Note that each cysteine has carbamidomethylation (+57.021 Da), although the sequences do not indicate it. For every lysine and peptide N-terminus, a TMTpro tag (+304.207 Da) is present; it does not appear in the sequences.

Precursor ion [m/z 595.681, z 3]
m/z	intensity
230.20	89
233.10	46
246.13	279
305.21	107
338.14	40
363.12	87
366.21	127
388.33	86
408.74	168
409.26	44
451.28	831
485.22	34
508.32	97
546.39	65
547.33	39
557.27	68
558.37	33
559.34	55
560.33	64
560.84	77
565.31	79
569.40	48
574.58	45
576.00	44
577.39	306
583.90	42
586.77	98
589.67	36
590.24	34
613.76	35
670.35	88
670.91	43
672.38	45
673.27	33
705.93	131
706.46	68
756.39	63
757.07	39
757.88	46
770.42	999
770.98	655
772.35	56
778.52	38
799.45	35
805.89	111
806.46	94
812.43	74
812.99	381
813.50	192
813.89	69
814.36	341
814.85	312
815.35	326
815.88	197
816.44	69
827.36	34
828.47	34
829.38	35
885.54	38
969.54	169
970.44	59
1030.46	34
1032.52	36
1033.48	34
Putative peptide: AGINRPAELIAEAR (confident)
Calculated monoisotopic mass: 1784.0229 Da; Intensity explained: 26%; From protein: PTS system, fructose-specific IIA component (KY5_3404c, A0A291Q9X2); Protein positions: 268-281; Neutral mass: 1784.021 Da; Order not fixed by the main ion series: A1-I3, N4-R5, P6-E8, A11-E12
Assigned peaks: 246.13 y2+ | 408.74 b5++ | 485.22 y9++ | 546.39 b3+ | 559.34 y5+ | 670.35 b10++ | 672.38 y6+ | 770.42 b12++ | 799.45 b5-NH3+ | 805.89 b13++ | 969.54 y9+ | 970.44 y9+ isotope

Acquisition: Derived from Streptomyces formicae. Sample details: material: whole-cell biomass; medium: SFM agar; time: 5 days growth. Proteins were digested with trypsin. The instrument in this experiment was Orbitrap Eclipse; ions were fragmented by CID. Fragment m/z values are accurate only to about 0.5.